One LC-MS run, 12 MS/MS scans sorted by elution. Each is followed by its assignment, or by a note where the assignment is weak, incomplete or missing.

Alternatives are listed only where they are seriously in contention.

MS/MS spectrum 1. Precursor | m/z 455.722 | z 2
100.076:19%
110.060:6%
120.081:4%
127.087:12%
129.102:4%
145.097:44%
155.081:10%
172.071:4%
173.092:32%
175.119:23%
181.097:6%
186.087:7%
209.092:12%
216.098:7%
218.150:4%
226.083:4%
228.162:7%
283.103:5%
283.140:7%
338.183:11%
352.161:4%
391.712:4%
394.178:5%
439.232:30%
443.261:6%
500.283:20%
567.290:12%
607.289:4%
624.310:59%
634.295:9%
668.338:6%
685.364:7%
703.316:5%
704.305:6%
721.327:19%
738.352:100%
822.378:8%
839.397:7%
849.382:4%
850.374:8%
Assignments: 175.119 y1; 338.183 y2; 439.232 y3; 567.290 y4; 624.310 y5; 738.352 y6; 839.397 y7; 173.092 b2; 607.289 y5-NH3; 721.327 y6-NH3; 822.378 y7-NH3; 155.081 b2-H2O; 145.097 a2; 172.071 internal NG; 186.087 internal GQ; 216.098 internal TN
Sequence: ATNGQTYR
Probability correct: 0.99

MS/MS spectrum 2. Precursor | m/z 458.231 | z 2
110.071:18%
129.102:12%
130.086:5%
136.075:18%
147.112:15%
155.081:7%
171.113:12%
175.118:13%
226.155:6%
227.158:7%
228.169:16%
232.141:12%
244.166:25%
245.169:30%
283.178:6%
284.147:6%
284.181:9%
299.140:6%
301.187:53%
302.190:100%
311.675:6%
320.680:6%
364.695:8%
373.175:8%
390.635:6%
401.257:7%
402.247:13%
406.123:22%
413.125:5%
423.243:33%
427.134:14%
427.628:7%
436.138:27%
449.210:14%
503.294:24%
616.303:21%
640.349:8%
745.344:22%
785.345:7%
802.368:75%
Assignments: 373.175 y3; 616.303 y5; 745.344 y6; 802.368 y7; 171.113 b2; 640.349 b6; 320.680 b6^2+; 785.345 y7-NH3
Sequence: LGESRPQE
Probability correct: 0.98

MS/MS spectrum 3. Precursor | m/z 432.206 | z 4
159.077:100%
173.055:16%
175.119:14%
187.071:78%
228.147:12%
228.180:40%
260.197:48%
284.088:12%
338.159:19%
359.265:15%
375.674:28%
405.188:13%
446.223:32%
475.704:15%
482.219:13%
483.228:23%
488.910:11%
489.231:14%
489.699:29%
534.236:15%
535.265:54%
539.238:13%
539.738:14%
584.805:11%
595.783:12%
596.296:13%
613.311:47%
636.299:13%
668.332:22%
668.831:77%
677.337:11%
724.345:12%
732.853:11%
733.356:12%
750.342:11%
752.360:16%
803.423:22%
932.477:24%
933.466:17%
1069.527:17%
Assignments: 260.197 y2; 359.265 y3; 803.423 y6; 932.477 y7; 1069.527 y8; 535.265 y8^2+; 584.805 y9^2+; 613.311 y10^2+; 677.337 y11^2+; 187.071 b2; 668.332 y11-H2O^2+; 668.831 y11-NH3^2+; 732.853 y12-H2O^2+; 733.356 y12-NH3^2+; 159.077 a2; 173.055 internal DG
Sequence: ADGEQGVHEFC[+57.0215]HVLK
Probability correct: 0.99

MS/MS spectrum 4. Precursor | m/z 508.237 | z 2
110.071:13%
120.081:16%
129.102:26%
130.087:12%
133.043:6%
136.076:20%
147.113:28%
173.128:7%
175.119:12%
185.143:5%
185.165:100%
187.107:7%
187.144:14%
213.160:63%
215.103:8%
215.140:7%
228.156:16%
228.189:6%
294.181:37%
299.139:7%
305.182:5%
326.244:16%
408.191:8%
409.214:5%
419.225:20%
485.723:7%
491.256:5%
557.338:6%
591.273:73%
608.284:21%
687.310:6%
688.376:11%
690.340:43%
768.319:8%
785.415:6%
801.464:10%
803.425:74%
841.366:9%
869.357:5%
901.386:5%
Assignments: 147.113 y1; 408.191 y3; 608.284 b4; 768.319 b5; 869.357 b6; 129.102 y1-H2O; 130.087 y1-NH3; 841.366 a6; 120.081 imm F; 133.043 imm C(cam); 136.076 imm Y
Sequence: [+26.0157]-RYFDC[+57.0215]TK
Probability correct: 0.30

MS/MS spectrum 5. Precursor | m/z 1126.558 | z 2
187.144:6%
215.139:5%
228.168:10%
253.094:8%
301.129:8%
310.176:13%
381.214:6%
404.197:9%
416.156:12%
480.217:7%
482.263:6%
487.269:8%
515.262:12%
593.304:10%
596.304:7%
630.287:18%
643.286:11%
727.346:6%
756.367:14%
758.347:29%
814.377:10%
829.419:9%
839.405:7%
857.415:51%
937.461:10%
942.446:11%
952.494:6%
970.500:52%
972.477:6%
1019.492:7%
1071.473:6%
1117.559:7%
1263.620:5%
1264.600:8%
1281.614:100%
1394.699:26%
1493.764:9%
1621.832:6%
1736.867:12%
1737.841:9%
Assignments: 310.176 y2; 381.214 y3; 482.263 y4; 596.304 y5; 727.346 y6; 814.377 y7; 942.446 y8; 1071.473 y9; 1281.614 y11; 1394.699 y12; 1493.764 y13; 1621.832 y14; 1736.867 y15; 937.461 y16^2+; 215.139 b2; 515.262 b4; 630.287 b5; 758.347 b6; 857.415 b7; 970.500 b8; 1264.600 y11-NH3; 839.405 b7-H2O; 952.494 b8-H2O; 187.144 a2; 487.269 a4; 829.419 a7; 253.094 internal HD; 301.129 internal YH; 416.156 internal YHD; 480.217 internal HDQV
Sequence: TIYHDQVIPLEQSMNTAYK picked at isotope +1
Probability correct: 0.99

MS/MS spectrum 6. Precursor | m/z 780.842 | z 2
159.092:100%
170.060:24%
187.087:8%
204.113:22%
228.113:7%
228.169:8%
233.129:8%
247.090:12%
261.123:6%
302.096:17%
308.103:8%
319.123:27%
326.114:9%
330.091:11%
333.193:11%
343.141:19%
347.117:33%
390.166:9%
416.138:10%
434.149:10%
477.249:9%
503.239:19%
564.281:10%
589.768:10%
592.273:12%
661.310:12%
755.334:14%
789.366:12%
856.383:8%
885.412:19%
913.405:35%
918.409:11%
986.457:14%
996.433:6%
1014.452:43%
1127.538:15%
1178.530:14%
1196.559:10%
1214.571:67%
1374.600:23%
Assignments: 333.193 y2; 477.249 y4; 592.273 y5; 755.334 y6; 856.383 y7; 913.405 y8; 1014.452 y9; 1127.538 y10; 1214.571 y11; 1374.600 y12; 347.117 b2; 434.149 b3; 996.433 y9-H2O; 1196.559 y11-H2O; 416.138 b3-H2O; 319.123 a2; 159.092 imm W
Sequence: WC[+57.0215]SLTGTYS[+27.9949]GSWK
Probability correct: 0.80
Other contenders: WC[+57.0215]SLTGTYSGS[+27.9949]WK (0.05)
Too few site-determining ions to place the modification firmly.

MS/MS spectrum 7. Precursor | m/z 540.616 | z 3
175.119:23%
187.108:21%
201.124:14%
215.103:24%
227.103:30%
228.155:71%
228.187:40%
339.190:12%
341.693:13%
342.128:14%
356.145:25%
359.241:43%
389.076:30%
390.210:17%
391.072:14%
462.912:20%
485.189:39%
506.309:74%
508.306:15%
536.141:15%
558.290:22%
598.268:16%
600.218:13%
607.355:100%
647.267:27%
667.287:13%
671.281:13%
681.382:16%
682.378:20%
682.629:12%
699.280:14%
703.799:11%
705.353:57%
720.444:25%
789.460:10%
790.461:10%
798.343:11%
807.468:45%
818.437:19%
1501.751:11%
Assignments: 175.119 y1; 359.241 y3; 506.309 y4; 607.355 y5; 720.444 y6; 807.468 y7; 215.103 b2; 699.280 b6; 789.460 y7-H2O; 1501.751 y13-H2O; 187.108 a2; 342.128 internal DPE; 356.145 internal PEE; 485.189 internal PEEE; 598.268 internal PEEEL; 790.461 y7-H2O isotope
Sequence: VDPEEELSLTFALR picked at isotope +1
Probability correct: 0.99

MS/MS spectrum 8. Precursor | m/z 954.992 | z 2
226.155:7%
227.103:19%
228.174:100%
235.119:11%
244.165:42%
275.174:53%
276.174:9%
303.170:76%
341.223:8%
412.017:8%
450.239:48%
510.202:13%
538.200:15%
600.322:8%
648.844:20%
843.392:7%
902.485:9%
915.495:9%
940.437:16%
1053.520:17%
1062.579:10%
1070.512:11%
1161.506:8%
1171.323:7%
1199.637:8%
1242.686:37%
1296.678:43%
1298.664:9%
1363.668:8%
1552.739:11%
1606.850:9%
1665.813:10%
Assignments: 244.165 y2; 915.495 y8; 1062.579 y9; 1199.637 y10; 600.322 y10^2+; 1296.678 y11; 648.844 y11^2+; 303.170 b2; 450.239 b3; 1552.739 b12; 1665.813 b13; 226.155 y2-H2O; 275.174 a2; 235.119 internal PH
Sequence: [+26.0157]-YLFYPHFLC[+57.0215]GIDLPK
Probability correct: 0.85

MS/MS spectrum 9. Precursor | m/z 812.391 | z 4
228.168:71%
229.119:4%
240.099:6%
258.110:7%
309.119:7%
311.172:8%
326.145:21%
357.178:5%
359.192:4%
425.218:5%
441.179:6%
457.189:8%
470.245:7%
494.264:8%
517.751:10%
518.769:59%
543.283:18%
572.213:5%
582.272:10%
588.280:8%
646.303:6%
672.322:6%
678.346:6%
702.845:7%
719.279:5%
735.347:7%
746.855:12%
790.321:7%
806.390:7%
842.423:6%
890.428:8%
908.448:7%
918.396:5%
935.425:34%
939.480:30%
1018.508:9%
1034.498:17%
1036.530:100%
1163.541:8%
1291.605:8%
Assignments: 359.192 y3; 543.283 y5; 672.322 y6; 842.423 y8; 939.480 y9; 470.245 y9^2+; 1036.530 y10; 518.769 y10^2+; 311.172 b3; 425.218 b4; 588.280 b5; 735.347 b6; 806.390 b7; 935.425 b8; 1034.498 b9; 1163.541 b10; 1291.605 b11; 1018.508 y10-H2O; 918.396 b8-NH3; 229.119 internal EV; 240.099 internal EQ-H2O; 258.110 internal EQ; 326.145 internal PNN; 357.178 internal VEQ; 494.264 internal PPGIE
Sequence: NPVNYFAEVEQLAFDPNNM[+15.9949]PPGIEPSPDK picked at isotope +1
Probability correct: 0.75

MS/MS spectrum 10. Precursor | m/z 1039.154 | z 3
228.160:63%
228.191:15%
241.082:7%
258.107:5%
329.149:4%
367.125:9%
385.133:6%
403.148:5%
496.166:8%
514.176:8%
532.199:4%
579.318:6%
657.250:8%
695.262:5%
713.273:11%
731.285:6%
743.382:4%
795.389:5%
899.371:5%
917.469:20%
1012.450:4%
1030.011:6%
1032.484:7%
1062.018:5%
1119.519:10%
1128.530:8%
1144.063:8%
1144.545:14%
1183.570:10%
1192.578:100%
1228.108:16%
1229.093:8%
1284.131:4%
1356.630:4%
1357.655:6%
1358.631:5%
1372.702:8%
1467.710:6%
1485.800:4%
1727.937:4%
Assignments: 917.469 y8; 1032.484 y9; 1372.702 y12; 1485.800 y13; 1727.937 y15; 1030.011 y18^2+; 1144.063 y20^2+; 1192.578 y21^2+; 1228.108 y22^2+; 1356.630 y24^2+; 403.148 b4; 532.199 b5; 731.285 b7; 743.382 y6-H2O; 1183.570 y21-H2O^2+; 241.082 b2-H2O; 385.133 b4-H2O; 514.176 b5-H2O; 713.273 b7-H2O; 258.107 internal EQ
Sequence: EEGSEQAPPMSEDELINLIDGVLRDDDK picked at isotope +1
Probability correct: 0.90

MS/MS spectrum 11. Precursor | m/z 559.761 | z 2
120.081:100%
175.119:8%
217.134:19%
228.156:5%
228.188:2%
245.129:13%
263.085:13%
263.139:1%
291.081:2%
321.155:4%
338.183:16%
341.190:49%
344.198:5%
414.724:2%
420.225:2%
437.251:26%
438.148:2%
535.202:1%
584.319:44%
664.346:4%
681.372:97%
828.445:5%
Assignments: 175.119 y1; 338.183 y2; 437.251 y3; 584.319 y4; 681.372 y5; 341.190 y5^2+; 828.445 y6; 414.724 y6^2+; 291.081 b2; 438.148 b3; 535.202 b4; 321.155 y2-NH3; 420.225 y3-NH3; 664.346 y5-NH3; 263.085 a2; 217.134 internal FP-CO; 245.129 internal FP; 263.139 internal VY; 344.198 internal PFV; 120.081 imm F
Sequence: C[+39.9949]FFPFVYR
Probability correct: 0.75

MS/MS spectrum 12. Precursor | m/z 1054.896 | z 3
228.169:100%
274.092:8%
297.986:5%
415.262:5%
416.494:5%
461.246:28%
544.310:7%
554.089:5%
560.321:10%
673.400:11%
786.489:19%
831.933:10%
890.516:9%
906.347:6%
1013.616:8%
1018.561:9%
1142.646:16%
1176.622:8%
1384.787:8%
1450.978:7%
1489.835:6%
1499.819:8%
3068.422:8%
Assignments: 461.246 y5; 560.321 y6; 673.400 y7; 786.489 y8; 1013.616 y10; 1142.646 y11; 1384.787 y13; 1499.819 y14; 890.516 b9; 1018.561 b10; 1176.622 b12
Sequence: VPGPVQQALQSAQMNLDEIEQVILVGGATR picked at isotope +1
Probability correct: 0.90

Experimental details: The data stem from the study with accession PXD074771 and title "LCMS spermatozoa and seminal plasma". The sample was sourced from Equus caballus. Paired proteomic comparison of seminal plasma and spermatozoa fractions obtained from the same ejaculates of adult stallions. The aim is to compare abundance-based functional specialization between the two semen compartments. Experimental condition: material: seminal plasma. Enzyme: trypsin. Tandem mass spectra were obtained on Q Exactive HF by means of HCD fragmentation.